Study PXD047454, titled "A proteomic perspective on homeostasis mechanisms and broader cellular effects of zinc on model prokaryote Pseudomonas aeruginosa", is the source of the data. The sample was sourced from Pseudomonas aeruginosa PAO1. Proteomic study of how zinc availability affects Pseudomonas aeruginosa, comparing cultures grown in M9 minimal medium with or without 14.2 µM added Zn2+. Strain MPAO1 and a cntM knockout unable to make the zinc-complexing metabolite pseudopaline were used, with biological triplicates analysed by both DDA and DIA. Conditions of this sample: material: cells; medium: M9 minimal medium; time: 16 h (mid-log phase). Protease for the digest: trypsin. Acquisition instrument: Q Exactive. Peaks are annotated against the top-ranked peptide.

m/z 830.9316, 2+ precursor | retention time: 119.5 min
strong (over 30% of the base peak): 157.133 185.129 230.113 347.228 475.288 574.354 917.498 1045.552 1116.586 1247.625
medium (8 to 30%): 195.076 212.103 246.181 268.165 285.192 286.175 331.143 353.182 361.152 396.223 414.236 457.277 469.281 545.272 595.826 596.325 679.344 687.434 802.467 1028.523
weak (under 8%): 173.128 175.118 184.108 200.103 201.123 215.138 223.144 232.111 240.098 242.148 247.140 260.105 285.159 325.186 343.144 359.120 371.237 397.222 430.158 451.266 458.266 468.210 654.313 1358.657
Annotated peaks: 246.181 = y(2) +VK; 347.228 = y(3) +T; 475.288 = y(4) +Q; 574.354 = y(5) +V; 687.434 = y(6) +I; 802.467 = y(7) +D; 917.498 = y(8) +D; 1045.552 = y(9) +Q; 1116.586 = y(10) +A; 1247.625 = y(11) +M; 185.129 = b(2) +AL; 286.175 = b(3) +T; 414.236 = b(4) +Q; 545.272 = b(5) +M; 457.277 = y(4)-H2O; 458.266 = y(4)-NH3; 1028.523 = y(9)-NH3; 1358.657 = y(12)-NH3; 679.344 = y(12)-H2O++; 268.165 = b(3)-H2O; 396.223 = b(4)-H2O; 157.133 = a(2); 173.128 = int TV-CO; 200.103 = int AQ; 201.123 = int TV; 212.103 = int TQ-H2O; 215.138 = int LT; 230.113 = int TQ; 232.111 = int QM-CO; 260.105 = int QM; 331.143 = int QMA; 343.144 = int TQM-H2O; 359.120 = int QDD; 361.152 = int TQM; 430.158 = int AQDD
Match: ALTQMAQDDIVQTVK, 99%
Chemical formula: C70H121N19O25S | Monoisotopic mass: 1659.8502 Da | Intensity explained: 83% | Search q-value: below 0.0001 | Protein match: NADH-quinone oxidoreductase subunit F (nuoF, Q9I0J7) | Species: Pseudomonas aeruginosa | Order not shown by the fragments: A1-L2, V14-K15